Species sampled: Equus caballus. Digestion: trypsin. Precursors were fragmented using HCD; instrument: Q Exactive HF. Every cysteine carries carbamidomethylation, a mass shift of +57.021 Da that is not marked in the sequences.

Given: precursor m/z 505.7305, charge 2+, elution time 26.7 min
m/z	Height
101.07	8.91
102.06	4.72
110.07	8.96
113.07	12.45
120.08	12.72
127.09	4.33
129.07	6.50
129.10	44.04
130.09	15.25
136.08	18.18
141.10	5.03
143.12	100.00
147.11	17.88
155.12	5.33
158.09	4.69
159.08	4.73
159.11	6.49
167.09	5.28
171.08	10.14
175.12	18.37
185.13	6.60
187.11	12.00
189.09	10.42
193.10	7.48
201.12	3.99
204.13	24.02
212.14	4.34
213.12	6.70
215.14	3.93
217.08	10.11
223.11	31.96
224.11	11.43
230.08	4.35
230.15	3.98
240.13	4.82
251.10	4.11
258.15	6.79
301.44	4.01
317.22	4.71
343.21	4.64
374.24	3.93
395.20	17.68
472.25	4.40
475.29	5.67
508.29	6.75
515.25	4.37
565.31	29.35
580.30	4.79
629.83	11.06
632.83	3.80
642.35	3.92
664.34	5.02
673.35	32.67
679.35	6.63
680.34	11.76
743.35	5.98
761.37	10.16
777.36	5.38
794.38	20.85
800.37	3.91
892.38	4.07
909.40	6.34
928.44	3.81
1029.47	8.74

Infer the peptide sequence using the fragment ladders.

Charge 2+ and m/z 505.7305 put the neutral mass of the precursor at 1009.446 Da.

The y-ion series, read from the C-terminus, with a start of 19.018 (water plus a proton):
y1 175.12: +156.10 = R
y3 395.20: +220.08 = perhaps G + Y (order unknown)
y4 508.29: +113.09 = L/I
y5 565.31: +57.02 = G
y6 680.34: +115.03 = D
y7 794.38: +114.04 = N
y8 909.40: +115.02 = D
The last y ion falls 101.05 short of MH+, which corresponds to T

From these steps alone: TDNDGL[220.08 Da]R. Mass does not tell L from I, so L stands for either.

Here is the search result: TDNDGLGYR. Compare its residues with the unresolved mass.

GY accounts for the 220.08 gap (calc. 220.085).
The peptide's calculated mass is 1009.446 Da.

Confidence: high, 99%
Fragment annotation:
imm. Y: 136.08
y1-NH3: 158.09
y1: 175.12
a2: 189.09
b2: 217.08
y3: 395.20
y4: 508.29
y5: 565.31
y6: 680.34
y7-NH3: 777.36
y7: 794.38
y8-NH3: 892.38
y8: 909.40